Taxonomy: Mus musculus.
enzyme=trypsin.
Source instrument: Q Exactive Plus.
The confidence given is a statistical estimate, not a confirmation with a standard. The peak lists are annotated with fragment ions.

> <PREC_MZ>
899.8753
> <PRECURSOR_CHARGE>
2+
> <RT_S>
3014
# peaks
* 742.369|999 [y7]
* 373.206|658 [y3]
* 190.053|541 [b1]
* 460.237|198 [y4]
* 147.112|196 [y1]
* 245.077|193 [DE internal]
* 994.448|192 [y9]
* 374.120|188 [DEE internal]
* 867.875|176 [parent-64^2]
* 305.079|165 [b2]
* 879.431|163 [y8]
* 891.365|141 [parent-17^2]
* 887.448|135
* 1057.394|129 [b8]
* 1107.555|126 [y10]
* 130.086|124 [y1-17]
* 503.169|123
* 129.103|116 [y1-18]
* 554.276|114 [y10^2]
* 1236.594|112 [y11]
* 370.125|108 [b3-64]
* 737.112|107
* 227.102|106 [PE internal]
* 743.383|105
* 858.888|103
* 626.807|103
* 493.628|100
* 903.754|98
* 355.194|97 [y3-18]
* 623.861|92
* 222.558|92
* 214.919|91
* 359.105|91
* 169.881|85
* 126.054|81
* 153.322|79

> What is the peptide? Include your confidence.
[+42.0106]-M[+15.9949]DEEELDHPNASPEK, high, 99%

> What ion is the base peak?
The signal at m/z 742.369 is annotated y7: the last 7 residues (PNASPEK), charge 1+.